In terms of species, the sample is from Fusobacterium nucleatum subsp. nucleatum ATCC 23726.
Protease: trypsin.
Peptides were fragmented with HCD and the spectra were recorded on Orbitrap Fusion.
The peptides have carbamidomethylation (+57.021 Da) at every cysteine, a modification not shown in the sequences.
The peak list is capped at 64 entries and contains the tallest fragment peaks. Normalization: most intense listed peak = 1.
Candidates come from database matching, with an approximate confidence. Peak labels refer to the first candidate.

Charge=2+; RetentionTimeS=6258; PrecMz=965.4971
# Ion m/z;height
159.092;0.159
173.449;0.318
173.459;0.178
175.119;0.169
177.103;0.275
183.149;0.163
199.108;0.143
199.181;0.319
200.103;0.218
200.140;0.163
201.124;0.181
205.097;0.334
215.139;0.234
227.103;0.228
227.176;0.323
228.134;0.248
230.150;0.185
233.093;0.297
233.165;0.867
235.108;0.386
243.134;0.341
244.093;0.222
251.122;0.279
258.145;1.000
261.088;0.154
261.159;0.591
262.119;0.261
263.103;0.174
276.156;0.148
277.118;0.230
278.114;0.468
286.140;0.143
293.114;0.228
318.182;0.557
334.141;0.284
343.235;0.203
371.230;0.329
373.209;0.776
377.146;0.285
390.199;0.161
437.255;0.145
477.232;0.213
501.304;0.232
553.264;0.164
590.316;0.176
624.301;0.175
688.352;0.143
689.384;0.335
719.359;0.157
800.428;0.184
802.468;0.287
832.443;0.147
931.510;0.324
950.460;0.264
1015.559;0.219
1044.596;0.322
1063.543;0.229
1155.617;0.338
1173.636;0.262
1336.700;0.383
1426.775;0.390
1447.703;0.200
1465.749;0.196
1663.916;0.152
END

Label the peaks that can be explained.
233.165 [a2] | 258.145 [y2-18] | 261.159 [b2] | 276.156 [y2] | 318.182 [b3] | 334.141 [int(GFE)] | 373.209 [y3] | 501.304 [y4] | 689.384 [y6] | 802.468 [y7] | 931.510 [y8] | 1044.596 [y9] | 1155.617 [y10-18] | 1173.636 [y10] | 1336.700 [y11] | 1465.749 [y12]

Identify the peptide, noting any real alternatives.
LFGFEYEIELSTKPEK (prob. 99%)

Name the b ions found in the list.
b2 and b3.